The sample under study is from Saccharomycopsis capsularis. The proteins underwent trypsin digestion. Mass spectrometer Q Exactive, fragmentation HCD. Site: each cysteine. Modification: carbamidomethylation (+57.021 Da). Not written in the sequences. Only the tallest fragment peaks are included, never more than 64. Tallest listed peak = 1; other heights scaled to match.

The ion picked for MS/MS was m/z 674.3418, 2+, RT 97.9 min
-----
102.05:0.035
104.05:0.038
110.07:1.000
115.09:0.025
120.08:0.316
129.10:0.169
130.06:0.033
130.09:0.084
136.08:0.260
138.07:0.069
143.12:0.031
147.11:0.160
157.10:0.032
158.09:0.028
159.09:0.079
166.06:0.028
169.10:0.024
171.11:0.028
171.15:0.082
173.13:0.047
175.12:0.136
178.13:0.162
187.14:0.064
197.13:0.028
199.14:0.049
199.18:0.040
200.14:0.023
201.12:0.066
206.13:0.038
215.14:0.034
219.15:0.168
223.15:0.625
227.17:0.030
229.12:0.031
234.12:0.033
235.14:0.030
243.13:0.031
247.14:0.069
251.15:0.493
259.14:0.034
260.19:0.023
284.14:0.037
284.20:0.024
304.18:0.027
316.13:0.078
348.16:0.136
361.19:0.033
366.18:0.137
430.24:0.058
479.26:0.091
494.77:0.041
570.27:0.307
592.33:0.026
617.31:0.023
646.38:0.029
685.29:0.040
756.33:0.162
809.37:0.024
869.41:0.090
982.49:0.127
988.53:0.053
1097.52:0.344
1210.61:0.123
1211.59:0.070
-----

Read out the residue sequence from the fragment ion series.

For precursor m/z 674.3418 and charge 2+: neutral mass 1346.669 Da.

y ions, from the C-terminus, starting at water plus a proton (19.018):
y1 175.12: +156.10 = R
y 570.27: +395.15 = a gap that this step does not resolve
y 685.29: +115.02 = D
y 756.33: +71.04 = A
y 869.41: +113.08 = L/I
y 982.49: +113.08 = L/I
y 1097.52: +115.03 = D
y 1210.61: +113.09 = L/I
Interval from the last y ion to the full peptide (MH+): 137.07 = H

b series, N-terminal residue first, counted from a proton (1.007):
b2 251.15: +250.14 = a gap that could be H + L/I
b3 366.18: +115.03 = D
b4 479.26: +113.08 = L/I
b5 592.33: +113.07 = L/I

The steps fix HLDLLAD<395.15>R, where a mass stands for residues that they leave open. Read L as L or I.

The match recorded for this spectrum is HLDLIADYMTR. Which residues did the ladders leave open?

395.15 Da is YMT, whose residues add up to 395.151.
Its calculated mass is 1346.665 Da, and the precursor gives 1346.669.

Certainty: 99%
Annotated peaks: 104.05 [M immonium] | 110.07 [H immonium] | 136.08 [Y immonium] | 158.09 [y1-NH3] | 175.12 [y1] | 199.18 [int(LI-CO)] | 201.12 [int(LD-CO)] | 223.15 [a2] | 227.17 [int(LI)] | 229.12 [int(LD)] | 251.15 [b2] | 259.14 [y2-NH3] | 348.16 [b3-H2O] | 366.18 [b3] | 479.26 [b4] | 570.27 [y4] | 592.33 [b5] | 685.29 [y5] | 756.33 [y6] | 869.41 [y7] | 982.49 [y8] | 1097.52 [y9] | 1210.61 [y10]